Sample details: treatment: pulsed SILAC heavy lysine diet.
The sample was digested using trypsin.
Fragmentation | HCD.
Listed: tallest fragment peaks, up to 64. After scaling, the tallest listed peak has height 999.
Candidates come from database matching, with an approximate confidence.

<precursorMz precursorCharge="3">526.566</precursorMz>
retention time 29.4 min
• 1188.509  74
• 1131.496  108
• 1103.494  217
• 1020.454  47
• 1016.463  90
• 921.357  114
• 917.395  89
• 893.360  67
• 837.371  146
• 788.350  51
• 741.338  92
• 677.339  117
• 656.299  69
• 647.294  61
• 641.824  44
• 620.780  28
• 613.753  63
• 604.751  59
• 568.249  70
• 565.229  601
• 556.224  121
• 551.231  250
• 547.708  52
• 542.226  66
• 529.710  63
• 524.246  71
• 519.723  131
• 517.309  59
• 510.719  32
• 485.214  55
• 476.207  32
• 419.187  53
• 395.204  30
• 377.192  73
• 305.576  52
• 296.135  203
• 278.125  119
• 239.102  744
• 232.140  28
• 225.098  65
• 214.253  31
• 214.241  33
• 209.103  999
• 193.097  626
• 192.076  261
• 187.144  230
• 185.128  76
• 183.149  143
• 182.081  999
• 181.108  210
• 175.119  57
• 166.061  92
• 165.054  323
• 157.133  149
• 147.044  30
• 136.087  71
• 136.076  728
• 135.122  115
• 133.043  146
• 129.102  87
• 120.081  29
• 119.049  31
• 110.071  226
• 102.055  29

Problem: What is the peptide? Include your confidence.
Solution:
* AHSVEEC[Carbamidomethyl]RC[Carbamidomethyl]PIGY, probability 99%

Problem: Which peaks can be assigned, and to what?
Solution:
y(1) +Y 182.08
y(2) +G 239.10
b(2) +AH 209.10
b(3) +S 296.14
b(4) +V 395.20
b(5) +E 524.25
b(8)²⁺ +EC[Carbamidomethyl]R 485.21
b(9)²⁺ +C[Carbamidomethyl] 565.23
b(10)²⁺ +P 613.75
b(3)-H2O 278.13
b(4)-H2O 377.19
b(8)-H2O²⁺ 476.21
b(9)-H2O²⁺ 556.22
b(10)-H2O²⁺ 604.75
a(2) 181.11
internal HS 225.10
imm. E 102.06
imm. H 110.07
imm. C(cam) 133.04
imm. Y 136.08

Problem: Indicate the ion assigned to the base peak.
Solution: That's y(1) at m/z 182.081, in other words the last residue (Y), charge 1+.

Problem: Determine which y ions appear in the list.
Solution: y1 and y2.

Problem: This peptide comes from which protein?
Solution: Basement membrane-specific heparan sulfate proteoglycan core protein (Hspg2, Q05793), residues 725 to 737.

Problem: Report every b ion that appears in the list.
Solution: b2, b3, b4, b5, b8, b9 and b10.